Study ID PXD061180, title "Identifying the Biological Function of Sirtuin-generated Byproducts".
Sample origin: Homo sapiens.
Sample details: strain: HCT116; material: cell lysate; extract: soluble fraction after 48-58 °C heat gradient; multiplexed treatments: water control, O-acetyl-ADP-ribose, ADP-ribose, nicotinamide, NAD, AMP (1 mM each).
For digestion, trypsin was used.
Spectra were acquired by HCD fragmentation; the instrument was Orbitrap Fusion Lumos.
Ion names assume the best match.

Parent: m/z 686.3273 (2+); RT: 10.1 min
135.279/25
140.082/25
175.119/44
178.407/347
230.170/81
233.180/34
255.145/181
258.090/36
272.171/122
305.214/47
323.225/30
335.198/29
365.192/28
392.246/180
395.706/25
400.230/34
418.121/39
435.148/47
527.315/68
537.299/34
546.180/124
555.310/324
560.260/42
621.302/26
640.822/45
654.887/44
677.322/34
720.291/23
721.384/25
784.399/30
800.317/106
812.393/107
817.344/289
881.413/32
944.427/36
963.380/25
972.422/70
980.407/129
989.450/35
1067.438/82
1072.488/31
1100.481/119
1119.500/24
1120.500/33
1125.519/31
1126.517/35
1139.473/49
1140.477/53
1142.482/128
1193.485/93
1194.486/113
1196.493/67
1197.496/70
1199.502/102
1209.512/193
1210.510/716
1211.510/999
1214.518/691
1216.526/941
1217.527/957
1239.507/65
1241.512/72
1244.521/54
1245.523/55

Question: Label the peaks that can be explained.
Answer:
* 175.119 = y1
* 272.171 = y2
* 400.230 = y3
* 560.260 = y4
* 720.291 = y5
* 817.344 = y6
* 980.407 = y7
* 392.246 = b1
* 555.310 = b2
* 812.393 = b4
* 972.422 = b5
* 1100.481 = b6
* 255.145 = y2-NH3
* 800.317 = y6-NH3
* 963.380 = y7-NH3
* 537.299 = b2-H2O
* 527.315 = a2
* 784.399 = a4
* 944.427 = a5
* 1072.488 = a6
* 677.322 = precursor-H2O^2
* 418.121 = int(PC(cam)C(cam))
* 546.180 = int(PC(cam)C(cam)Q)
* 305.214 = whole tag

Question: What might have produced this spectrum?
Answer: (tmtpro)-SYPC(cam)C(cam)QPR [0.99]

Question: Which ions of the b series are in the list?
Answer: b1, b2, b4, b5 and b6.

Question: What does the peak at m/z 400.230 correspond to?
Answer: m/z 400.230: y3, the last 3 residues (QPR), charge 1+.

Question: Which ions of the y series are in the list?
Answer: y1, y2, y3, y4, y5, y6 and y7.